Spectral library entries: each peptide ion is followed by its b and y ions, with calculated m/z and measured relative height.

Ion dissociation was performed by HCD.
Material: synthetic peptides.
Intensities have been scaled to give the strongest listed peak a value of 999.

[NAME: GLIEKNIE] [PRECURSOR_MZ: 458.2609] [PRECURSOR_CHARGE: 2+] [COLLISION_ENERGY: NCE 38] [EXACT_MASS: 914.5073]
m/z 148.060: 999 [y1],
m/z 171.113: 787 [b2],
m/z 261.145: 197 [y2],
m/z 284.197: 212 [b3],
m/z 375.187: 182 [y3],
m/z 413.239: 121 [b4],
m/z 503.282: 696 [y4],
m/z 541.334: 227 [b5],
m/z 632.325: 484 [y5],
m/z 655.377: 575 [b6],
m/z 745.409: 91 [y6]
END

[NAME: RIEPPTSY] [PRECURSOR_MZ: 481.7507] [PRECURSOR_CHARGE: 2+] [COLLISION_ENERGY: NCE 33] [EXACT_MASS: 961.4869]
m/z 182.081: 999 [y1],
m/z 269.113: 579 [y2],
m/z 270.192: 60 [b2],
m/z 347.698: 30 [b6^2],
m/z 399.235: 989 [b3],
m/z 467.214: 40 [y4],
m/z 496.288: 539 [b4],
m/z 564.266: 160 [y5],
m/z 694.388: 470 [b6],
m/z 781.420: 370 [b7]
END

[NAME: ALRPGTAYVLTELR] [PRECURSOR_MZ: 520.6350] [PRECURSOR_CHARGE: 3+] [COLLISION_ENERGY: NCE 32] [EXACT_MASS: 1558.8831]
m/z 175.119: 120 [y1],
m/z 185.128: 30 [b2],
m/z 288.203: 290 [y2],
m/z 316.192: 30 [y5^2],
m/z 334.198: 50 [b7^2],
m/z 341.230: 60 [b3],
m/z 415.730: 150 [b8^2],
m/z 417.246: 170 [y3],
m/z 465.264: 60 [b9^2],
m/z 518.293: 759 [y4],
m/z 596.352: 80 [b6],
m/z 631.377: 999 [y5],
m/z 667.389: 599 [b7],
m/z 688.388: 20 [y12^2],
m/z 730.446: 320 [y6],
m/z 830.452: 779 [b8],
m/z 893.509: 90 [y7],
m/z 929.520: 280 [b9]
END

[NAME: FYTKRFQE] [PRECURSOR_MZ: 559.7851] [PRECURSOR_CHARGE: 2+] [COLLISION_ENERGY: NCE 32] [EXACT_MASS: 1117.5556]
m/z 148.060: 30 [y1],
m/z 276.119: 20 [y2],
m/z 311.139: 140 [b2],
m/z 404.719: 190 [y6^2],
m/z 412.187: 20 [b3],
m/z 423.187: 30 [y3],
m/z 486.251: 350 [y7^2],
m/z 579.289: 130 [y4],
m/z 707.383: 210 [y5],
m/z 808.431: 999 [y6],
m/z 971.510: 230 [b7]
END

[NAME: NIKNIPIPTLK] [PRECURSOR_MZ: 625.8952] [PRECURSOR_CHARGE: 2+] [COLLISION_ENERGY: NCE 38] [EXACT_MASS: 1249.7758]
m/z 147.113: 170 [y1],
m/z 228.134: 180 [b2],
m/z 260.197: 210 [y2],
m/z 340.708: 40 [b6^2],
m/z 356.229: 160 [b3],
m/z 361.245: 80 [y3],
m/z 458.297: 999 [y4],
m/z 470.272: 160 [b4],
m/z 512.332: 60 [y9^2],
m/z 571.381: 30 [y5],
m/z 583.356: 120 [b5],
m/z 668.434: 380 [y6],
m/z 680.409: 30 [b6],
m/z 781.518: 70 [y7],
m/z 793.493: 50 [b7],
m/z 895.561: 100 [y8],
m/z 1023.656: 90 [y9]
END